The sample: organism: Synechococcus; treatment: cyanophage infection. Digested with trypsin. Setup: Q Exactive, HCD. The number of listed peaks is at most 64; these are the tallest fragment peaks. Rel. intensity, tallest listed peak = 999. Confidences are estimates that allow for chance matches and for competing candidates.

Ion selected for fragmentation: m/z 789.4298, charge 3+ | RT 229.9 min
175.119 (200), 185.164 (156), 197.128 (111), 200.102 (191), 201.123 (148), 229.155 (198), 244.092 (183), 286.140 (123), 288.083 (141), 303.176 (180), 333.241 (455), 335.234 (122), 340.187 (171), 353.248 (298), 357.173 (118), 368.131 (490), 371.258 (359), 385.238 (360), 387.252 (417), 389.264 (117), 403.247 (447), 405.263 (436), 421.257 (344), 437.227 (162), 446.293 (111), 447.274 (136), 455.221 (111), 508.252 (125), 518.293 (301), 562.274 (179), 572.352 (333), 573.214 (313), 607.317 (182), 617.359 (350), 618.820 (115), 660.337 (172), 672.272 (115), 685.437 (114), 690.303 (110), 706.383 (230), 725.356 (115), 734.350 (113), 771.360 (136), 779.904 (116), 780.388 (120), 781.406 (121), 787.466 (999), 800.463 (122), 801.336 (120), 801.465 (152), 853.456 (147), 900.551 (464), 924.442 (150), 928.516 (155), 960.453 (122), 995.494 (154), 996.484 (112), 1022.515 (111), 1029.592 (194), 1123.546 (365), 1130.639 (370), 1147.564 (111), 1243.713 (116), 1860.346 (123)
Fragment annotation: 787.466 (y7+), 900.551 (y8+), 1130.639 (y10+), 1123.546 (b10+), 617.359 (y5+), 518.293 (y4+), 175.119 (y1+), 1029.592 (y9+), 562.274 (b10++), 660.337 (b12-H2O++), 995.494 (b9+), 924.442 (b8+), 288.083 (b2+), 781.406 (b14-H2O++), 1243.713 (y11+), 725.356 (b13-NH3++), 618.820 (b11++)
Candidates, best first: {"[Carbamidomethyl]-DDAARPQIAQLTELGLVELTR": 0.30, "DD[Carbamidomethyl]AARPQIAQLTELGLVELTR": 0.20, "D[Carbamidomethyl]DAARPQIAQLTELGLVELTR": 0.20}
Positional isomers that this scan does not fully resolve.
Precursor neutral mass: 2365.268 Da